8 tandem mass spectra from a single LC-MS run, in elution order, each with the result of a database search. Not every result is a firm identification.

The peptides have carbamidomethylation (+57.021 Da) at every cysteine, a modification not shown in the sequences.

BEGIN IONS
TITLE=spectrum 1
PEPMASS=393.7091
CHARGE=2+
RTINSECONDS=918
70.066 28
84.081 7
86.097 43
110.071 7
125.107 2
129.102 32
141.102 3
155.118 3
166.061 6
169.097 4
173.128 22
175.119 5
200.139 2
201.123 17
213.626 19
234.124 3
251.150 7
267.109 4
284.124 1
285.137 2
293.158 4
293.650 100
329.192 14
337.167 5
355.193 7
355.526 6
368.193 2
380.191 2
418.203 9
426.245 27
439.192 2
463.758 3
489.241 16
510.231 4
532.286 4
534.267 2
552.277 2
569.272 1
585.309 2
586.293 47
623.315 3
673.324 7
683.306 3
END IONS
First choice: LSPANQ(+0.98)R
Chance of being right: 75%
Lower-ranked matches: LSPAN(+0.98)QR - 25%
The peaks do not settle the modification site.
Marked peaks for the leading candidate: y_1 175.119; y_3 418.203; y_4 489.241; y_5 586.293; y_5²⁺ 293.650; y_6 673.324; y_6²⁺ 337.167; b_2 201.123; y_5-NH3 569.272; y_5-NH3²⁺ 285.137; a_2 173.128; int(PA-CO) 141.102; int(PA) 169.097; immonium P 70.066; immonium L/I 86.097

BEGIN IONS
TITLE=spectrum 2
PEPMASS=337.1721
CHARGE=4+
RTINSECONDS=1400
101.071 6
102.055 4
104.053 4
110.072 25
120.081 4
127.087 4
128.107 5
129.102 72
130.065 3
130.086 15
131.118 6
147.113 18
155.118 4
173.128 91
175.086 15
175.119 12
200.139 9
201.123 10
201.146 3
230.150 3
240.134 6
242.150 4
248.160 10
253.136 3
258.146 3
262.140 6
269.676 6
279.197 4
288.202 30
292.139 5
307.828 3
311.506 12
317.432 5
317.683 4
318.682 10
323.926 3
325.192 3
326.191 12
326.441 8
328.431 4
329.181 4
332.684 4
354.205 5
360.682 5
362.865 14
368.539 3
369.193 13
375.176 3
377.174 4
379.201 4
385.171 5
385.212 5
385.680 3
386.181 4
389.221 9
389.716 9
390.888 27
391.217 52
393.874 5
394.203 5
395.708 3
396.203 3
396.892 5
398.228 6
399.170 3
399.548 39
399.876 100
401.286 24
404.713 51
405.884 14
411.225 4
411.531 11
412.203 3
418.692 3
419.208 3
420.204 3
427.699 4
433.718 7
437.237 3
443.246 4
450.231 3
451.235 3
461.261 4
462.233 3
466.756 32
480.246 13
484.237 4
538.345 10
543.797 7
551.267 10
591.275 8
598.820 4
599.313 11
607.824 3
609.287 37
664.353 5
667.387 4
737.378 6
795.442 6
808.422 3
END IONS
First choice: LERQHW(+15.99)TMTK
Chance of being right: 40%
Lower-ranked matches: none of these - 60%
Marked peaks: y_1 147.113; y_2 248.160; y_3 379.201; y_4 480.246; y_9³⁺ 411.531; b_5 664.353; b_5²⁺ 332.684; b_6²⁺ 433.718; b_7²⁺ 484.237; y_1-H2O 129.102; y_1-NH3 130.086; y_2-H2O 230.150; y_4-H2O 462.233; b_9-H2O²⁺ 591.275; immonium Q 101.071; immonium E 102.055; immonium M 104.053; immonium H 110.072

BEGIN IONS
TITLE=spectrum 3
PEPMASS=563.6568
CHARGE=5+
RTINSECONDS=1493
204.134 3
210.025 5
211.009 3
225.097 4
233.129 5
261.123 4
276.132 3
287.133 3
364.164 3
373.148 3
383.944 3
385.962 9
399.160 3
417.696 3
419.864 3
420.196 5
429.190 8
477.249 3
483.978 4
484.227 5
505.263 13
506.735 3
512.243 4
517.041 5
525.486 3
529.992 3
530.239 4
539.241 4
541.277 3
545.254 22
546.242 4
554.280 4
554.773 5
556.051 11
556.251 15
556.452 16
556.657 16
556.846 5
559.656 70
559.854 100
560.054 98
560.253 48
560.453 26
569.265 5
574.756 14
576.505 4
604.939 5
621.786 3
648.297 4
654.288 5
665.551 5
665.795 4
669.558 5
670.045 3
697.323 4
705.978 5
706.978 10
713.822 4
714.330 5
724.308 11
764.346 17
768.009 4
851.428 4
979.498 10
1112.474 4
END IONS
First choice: HSSSLGQHENAHTGEKPYQCSLCGK as its M+2 isotope
Chance of being right: 99%
Modified residues: only the fixed ones; Order taken from the database: H1-S2, E9-N10, G14-K16, P17-Q19, C20-S21, G24-K25
Marked peaks: y_2 204.134; y_3 364.164; y_4 477.249; y_6 724.308; y_9 1112.474; y_12²⁺ 713.822; y_13²⁺ 764.346; y_18³⁺ 705.978; b_2 225.097; b_4 399.160; b_5 512.243; b_6 569.265; b_7 697.323; b_8²⁺ 417.696; b_10²⁺ 539.241; b_11²⁺ 574.756; b_12³⁺ 429.190; b_6-H2O²⁺ 276.132; prec-H2O⁵⁺ 559.656; prec-NH3⁵⁺ 559.854; prec-NH3⁵⁺ 13C 560.054; prec-NH3⁵⁺ 13C2 560.253; prec-NH3⁵⁺ 13C3 560.453; y_12²⁺ 13C 714.330

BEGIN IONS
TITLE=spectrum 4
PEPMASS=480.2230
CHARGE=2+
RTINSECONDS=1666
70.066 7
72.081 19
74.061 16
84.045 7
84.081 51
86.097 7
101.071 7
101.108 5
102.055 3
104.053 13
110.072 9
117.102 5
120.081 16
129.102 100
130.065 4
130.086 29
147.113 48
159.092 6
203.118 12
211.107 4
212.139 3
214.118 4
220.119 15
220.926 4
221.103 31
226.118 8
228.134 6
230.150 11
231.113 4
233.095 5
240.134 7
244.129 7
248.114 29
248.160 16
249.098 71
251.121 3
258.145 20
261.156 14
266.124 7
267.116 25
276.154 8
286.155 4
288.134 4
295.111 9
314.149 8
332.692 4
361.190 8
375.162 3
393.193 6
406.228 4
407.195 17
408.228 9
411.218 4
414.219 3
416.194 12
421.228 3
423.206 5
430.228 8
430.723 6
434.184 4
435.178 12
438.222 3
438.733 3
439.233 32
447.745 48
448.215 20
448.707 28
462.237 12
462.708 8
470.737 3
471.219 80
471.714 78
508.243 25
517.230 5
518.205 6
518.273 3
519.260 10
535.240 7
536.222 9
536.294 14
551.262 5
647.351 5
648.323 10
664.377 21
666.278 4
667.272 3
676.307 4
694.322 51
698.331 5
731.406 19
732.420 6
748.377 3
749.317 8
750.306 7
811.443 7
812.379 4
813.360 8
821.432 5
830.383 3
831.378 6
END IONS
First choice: QHWTMT(+27.99)K
Chance of being right: 90%
Modified residues: formylation on T6; Mass error: -1.7 ppm; Order taken from the database: none
Marked peaks: y_1 147.113; y_2 276.154; y_3 407.195; y_4 508.243; y_5 694.322; y_6 831.378; y_6²⁺ 416.194; b_2 266.124; y_1-H2O 129.102; y_1-NH3 130.086; y_2-H2O 258.145; y_5-H2O 676.307; b_2-H2O 248.114; b_2-NH3 249.098; b_3-NH3 435.178; b_4-H2O 535.240; b_4-NH3 536.222; b_5-H2O 666.278; a_1 101.071; prec-H2O²⁺ 471.219; prec-NH3²⁺ 471.714; int(TM) 233.095; int(WT) 288.134; immonium T 74.061; immonium Q-NH3 84.045; immonium K-NH3 84.081; immonium K 101.108; immonium M 104.053; immonium H 110.072; immonium W 159.092

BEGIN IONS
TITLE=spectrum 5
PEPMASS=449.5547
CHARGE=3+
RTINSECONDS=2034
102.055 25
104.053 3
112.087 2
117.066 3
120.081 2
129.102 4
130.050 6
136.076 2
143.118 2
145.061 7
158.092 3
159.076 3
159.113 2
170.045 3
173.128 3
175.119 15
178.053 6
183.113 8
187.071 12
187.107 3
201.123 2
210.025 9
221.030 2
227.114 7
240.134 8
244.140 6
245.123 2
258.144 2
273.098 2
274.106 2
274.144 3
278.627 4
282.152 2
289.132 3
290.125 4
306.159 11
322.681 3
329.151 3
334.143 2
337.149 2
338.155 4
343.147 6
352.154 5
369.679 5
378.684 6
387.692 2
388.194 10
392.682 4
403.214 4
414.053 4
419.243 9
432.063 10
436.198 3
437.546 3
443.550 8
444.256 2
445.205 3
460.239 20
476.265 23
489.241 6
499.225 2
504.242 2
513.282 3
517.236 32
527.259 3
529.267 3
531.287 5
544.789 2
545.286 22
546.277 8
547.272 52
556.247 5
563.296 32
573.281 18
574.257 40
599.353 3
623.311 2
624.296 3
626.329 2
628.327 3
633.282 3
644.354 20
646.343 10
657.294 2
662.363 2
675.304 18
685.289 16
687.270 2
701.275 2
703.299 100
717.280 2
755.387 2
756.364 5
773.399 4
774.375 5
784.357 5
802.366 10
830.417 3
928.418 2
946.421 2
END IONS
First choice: SRSGEGE(-18.01)VSGLMR
Chance of being right: 40%
Lower-ranked matches: SRSGEGEVS(-18.01)GLMR - 15%; none of these - 45%
The peaks do not settle the modification site.
Marked peaks for the leading candidate: y_1 175.119; y_2 306.159; y_3 419.243; y_4 476.265; y_5 563.296; y_5²⁺ 282.152; y_6 662.363; y_7 773.399; y_8 830.417; b_2 244.140; b_4 388.194; b_5 517.236; b_6 574.257; b_7 685.289; b_7²⁺ 343.147; b_8 784.357; b_8²⁺ 392.682; b_9²⁺ 436.198; b_10 928.418; y_1-NH3 158.092; y_2-NH3 289.132; y_5-H2O 545.286; y_6-H2O 644.354; y_6-H2O²⁺ 322.681; y_7-H2O 755.387; y_7-NH3 756.364; b_2-NH3 227.114; b_5-H2O 499.225; b_6-H2O 556.247; b_6-H2O²⁺ 278.627; b_7-H2O²⁺ 334.143; a_5 489.241; a_7 657.294; prec-H2O³⁺ 443.550; int(SG-CO) 117.066; int(SG) 145.061; int(GE-CO) 159.076; int(VS-CO) 159.113; int(GE) 187.071; int(VS) 187.107; int(SGL-H2O) 240.134; int(SGL) 258.144; immonium E 102.055; immonium M 104.053; immonium R-NH3 112.087

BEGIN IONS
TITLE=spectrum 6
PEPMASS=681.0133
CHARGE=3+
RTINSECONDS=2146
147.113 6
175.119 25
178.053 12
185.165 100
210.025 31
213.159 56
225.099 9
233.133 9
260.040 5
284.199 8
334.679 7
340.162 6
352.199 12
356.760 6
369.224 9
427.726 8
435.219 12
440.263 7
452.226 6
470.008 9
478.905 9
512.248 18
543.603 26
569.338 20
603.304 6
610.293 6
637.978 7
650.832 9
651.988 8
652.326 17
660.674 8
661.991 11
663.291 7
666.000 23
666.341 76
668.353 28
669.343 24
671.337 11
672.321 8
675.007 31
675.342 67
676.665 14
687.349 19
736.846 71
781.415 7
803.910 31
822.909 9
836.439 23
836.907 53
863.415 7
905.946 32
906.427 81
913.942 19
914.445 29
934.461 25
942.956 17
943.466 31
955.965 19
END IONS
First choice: IVAERPGTNSTGPAPMAPPR plus a sodium ion in place of a proton (+21.982 Da), site not determined
Chance of being right: 40%
Lower-ranked matches: none of these - 60%
Marked peaks: y_1 175.119; y_3 369.224; y_4 440.263; y_6 668.353; y_6²⁺ 334.679; y_8 836.439; y_16²⁺ 803.910; y_18³⁺ 610.293; b_2 213.159; b_3 284.199; b_4 435.219; b_12²⁺ 603.304; b_14²⁺ 687.349; b_17²⁺ 836.907; y_3-NH3 352.199; y_18-H2O²⁺ 905.946; y_18-NH3²⁺ 906.427; y_19-NH3²⁺ 955.965; b_6-NH3 671.337; b_9-NH3 943.466; a_2 185.165; prec-H2O³⁺ 675.007; prec-NH3³⁺ 675.342

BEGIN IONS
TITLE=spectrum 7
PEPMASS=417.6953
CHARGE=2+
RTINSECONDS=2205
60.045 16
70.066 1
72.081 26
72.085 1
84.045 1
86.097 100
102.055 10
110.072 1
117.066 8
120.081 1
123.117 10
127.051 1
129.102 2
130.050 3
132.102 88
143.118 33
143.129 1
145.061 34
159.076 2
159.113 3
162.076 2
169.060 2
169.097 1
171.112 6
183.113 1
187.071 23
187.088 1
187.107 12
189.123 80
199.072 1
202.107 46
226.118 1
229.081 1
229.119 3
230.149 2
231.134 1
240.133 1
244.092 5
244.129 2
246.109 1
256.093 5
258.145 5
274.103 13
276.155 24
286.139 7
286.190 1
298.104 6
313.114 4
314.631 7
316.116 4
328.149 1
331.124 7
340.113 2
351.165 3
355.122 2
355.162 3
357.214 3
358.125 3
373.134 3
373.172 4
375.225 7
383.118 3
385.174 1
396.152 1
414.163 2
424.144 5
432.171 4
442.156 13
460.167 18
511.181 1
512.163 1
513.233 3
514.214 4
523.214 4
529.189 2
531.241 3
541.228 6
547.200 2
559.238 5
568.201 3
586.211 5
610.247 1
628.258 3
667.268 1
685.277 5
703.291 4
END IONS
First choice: SGEGEVSGL
Chance of being right: 99%
Modified residues: none; Mass error: -0.8 ppm; Peptide ends: one end was not made by the enzyme; Order taken from the database: S1-G2
Marked peaks: y_1 132.102; y_2 189.123; y_3 276.155; y_4 375.225; b_2 145.061; b_3 274.103; b_4 331.124; b_5 460.167; b_6 559.238; b_8 703.291; y_2-H2O 171.112; y_3-H2O 258.145; y_4-H2O 357.214; b_2-H2O 127.051; b_3-H2O 256.093; b_4-H2O 313.114; b_5-H2O 442.156; b_6-H2O 541.228; b_7-H2O 628.258; b_8-H2O 685.277; a_1 60.045; a_2 117.066; a_3 246.109; a_5 432.171; a_6 531.241; int(GE-CO) 159.076; int(VS-CO) 159.113; int(GE-H2O) 169.060; int(VS-H2O) 169.097; int(GE) 187.071; int(VS) 187.107; int(VSG-H2O) 226.118; int(EV) 229.119; int(GEG) 244.092; int(VSG) 244.129; int(GEV) 286.139; int(EGE-H2O) 298.104; int(EGE) 316.116; int(GEGE) 373.134; int(GEVS) 373.172; immonium V 72.081; immonium E-H2O 84.045; immonium L/I 86.097; immonium E 102.055

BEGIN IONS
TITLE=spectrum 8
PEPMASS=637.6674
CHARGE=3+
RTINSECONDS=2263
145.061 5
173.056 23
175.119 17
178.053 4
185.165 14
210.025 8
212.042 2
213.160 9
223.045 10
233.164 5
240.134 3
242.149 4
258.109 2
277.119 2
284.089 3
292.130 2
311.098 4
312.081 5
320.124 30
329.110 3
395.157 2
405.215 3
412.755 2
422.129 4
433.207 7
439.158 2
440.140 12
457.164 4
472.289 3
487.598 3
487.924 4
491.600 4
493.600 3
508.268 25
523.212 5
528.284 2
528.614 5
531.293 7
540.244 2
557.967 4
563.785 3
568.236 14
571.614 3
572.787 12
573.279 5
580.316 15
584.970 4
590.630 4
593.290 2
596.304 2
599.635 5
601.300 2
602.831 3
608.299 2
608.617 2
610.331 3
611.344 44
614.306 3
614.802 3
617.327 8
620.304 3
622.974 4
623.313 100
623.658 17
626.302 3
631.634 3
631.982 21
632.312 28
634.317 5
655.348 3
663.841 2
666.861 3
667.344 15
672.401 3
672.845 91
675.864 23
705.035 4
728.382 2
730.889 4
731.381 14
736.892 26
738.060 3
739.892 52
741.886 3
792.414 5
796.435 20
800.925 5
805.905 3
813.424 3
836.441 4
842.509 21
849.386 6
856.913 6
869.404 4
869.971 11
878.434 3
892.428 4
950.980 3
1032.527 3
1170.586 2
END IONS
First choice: (+43.01)-EFIQEPAKNRPGPQTR
Chance of being right: 40%
Lower-ranked matches: none of these - 60%
Marked peaks: y_1 175.119; y_6 655.348; y_11²⁺ 611.344; y_12²⁺ 675.864; y_13²⁺ 739.892; y_13³⁺ 493.600; y_14²⁺ 796.435; y_14³⁺ 531.293; y_15²⁺ 869.971; y_15³⁺ 580.316; b_1 173.056; b_2 320.124; b_3 433.207; y_11-NH3²⁺ 602.831; y_12-H2O²⁺ 666.861; y_13-H2O²⁺ 730.889; y_13-NH3²⁺ 731.381; b_10-NH3²⁺ 620.304; a_1 145.061; a_2 292.130; a_3 405.215

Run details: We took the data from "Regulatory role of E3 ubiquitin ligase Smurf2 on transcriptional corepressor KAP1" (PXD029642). The origin of the sample is Homo sapiens. Sample conditions: strain: HEK293T; material: cells; genotype: FLAG-KAP1 overexpression. Protein cleavage by trypsin. Which instrument and fragmentation? Q Exactive and HCD.